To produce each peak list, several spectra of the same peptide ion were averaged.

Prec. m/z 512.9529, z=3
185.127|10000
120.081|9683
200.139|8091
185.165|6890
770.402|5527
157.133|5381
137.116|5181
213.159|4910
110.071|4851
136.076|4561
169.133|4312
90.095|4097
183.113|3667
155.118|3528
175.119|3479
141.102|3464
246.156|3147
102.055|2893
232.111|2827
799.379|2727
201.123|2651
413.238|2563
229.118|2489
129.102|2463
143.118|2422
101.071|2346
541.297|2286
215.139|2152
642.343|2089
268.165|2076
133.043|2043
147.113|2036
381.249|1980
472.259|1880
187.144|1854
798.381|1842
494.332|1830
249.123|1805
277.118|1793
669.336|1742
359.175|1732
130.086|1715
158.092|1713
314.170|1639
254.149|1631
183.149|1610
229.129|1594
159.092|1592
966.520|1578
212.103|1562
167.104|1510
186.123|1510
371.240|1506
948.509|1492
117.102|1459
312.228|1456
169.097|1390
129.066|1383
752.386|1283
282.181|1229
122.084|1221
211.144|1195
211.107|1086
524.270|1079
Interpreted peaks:
mz,ion
185.13,y1 +R(+10)
314.17,y2 +E
413.24,y3 +V
541.30,y4 +Q
642.34,y5 +T
770.40,y7 +GA
966.52,y9 +PV
213.16,b2 +VL
312.23,b3 +V
472.26,b4 +C(cam)
524.27,y4-NH3
752.39,y7-H2O
948.51,y9-H2O
185.17,a2
254.15,internal PVG
359.18,internal VC(cam)V
101.07,imm(Q)
102.06,imm(E)
133.04,imm(C(cam))
Rank 1: VLVC(cam)VPVGATQVER(+10), probability 0.99
Modifications: carbamidomethylation on C4 and a heavy SILAC label on R14
Share of listed intensity explained: 31%
From protein: Cell shape-determining protein MreB (mreB, P0A9X4)
Protein's organism: Escherichia coli
Order not shown by the fragments: V1-L2, P6-V7, G8-A9

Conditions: The origin of the sample is Escherichia coli. Method used for fragmentation: HCD.